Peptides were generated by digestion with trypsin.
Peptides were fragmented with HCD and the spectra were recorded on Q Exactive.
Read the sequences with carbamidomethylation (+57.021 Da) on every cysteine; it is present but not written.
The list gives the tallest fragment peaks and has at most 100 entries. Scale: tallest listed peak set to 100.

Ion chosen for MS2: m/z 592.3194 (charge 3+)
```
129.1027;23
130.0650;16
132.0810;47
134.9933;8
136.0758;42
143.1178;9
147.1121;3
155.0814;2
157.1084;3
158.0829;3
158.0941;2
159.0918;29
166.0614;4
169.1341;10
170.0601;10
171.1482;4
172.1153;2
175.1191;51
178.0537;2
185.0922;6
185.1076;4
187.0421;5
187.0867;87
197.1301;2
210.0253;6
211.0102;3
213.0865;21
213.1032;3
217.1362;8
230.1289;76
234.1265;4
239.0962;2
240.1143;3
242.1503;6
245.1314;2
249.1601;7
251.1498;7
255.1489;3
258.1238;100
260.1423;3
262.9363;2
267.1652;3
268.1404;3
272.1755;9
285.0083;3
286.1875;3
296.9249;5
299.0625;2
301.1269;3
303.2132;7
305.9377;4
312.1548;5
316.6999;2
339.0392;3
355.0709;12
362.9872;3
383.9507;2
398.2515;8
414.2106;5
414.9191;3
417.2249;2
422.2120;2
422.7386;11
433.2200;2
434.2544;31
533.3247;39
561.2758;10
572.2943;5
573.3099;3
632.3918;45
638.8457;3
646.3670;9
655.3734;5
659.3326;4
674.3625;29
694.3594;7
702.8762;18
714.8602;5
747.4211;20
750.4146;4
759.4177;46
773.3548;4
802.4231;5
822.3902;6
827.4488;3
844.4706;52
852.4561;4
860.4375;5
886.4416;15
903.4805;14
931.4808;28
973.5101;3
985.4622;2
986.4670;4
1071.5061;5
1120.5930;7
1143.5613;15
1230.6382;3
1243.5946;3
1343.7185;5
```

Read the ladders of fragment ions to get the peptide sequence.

The 3+ precursor at m/z 592.3194 corresponds to a neutral mass of 1773.936 Da.

Stepping through the y ions from the C-terminus, beginning from water plus a proton (19.018):
y1 175.1191: +156.1013 = R
y2 303.2132: +128.0941 = K
y3 434.2544: +131.0412 = M
y4 533.3247: +99.0703 = V
y5 632.3918: +99.0671 = V
y6 747.4211: +115.0293 = D
y7 844.4706: +97.0495 = P
y8 973.5101: +129.0395 = E
y9 1120.5930: +147.0829 = F
MH+ - last y ion: 654.35 = residues left unassigned

b series from the N-terminal end, starting value H+ (1.007):
b2 258.1238: +257.1165 = maybe A + W, or E + Q; order not shown
b? 655.3734: +397.2496 = residues left unassigned
b? 931.4808: +276.1074 = maybe E + F; order not shown
b? 1143.5613: +212.0805 = maybe D + P; order not shown

Partial sequence: [257.1165 Da][397.2496 Da]FEPDVVMKR.

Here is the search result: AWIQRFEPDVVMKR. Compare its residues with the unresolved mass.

257.1165 = AW (calculated 257.116)
397.2496 = IQR (calculated 397.244)
Total: 1773.935 Da calculated, 1773.936 Da from the precursor.

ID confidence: 99%
Peak identities: 157.11 is y1-H2O, 158.09 is y1-NH3, 159.09 is immonium W, 175.12 is y1, 185.09 is int(PD-CO), 213.09 is int(PD), 230.13 is a2, 240.11 is b2-H2O, 242.15 is int(IQ), 258.12 is b2, 260.14 is int(MK), 267.17 is y4 2+, 286.19 is y2-NH3, 303.21 is y2, 312.15 is int(PDV), 316.70 is y5 2+, 398.25 is int(IQR), 417.22 is y3-NH3, 422.74 is y7 2+, 433.22 is int(RFE), 434.25 is y3, 533.32 is y4, 561.28 is int(QRFE), 632.39 is y5, 638.85 is y10 2+, 655.37 is b5, 694.36 is y11-NH3 2+, 702.88 is y11 2+, 747.42 is y6, 750.41 is y12-H2O 2+, 759.42 is y12 2+, 827.45 is y7-NH3, 844.47 is y7, 852.46 is y13 2+, 903.48 is a7, 931.48 is b7, 973.51 is y8, 1120.59 is y9, 1143.56 is b9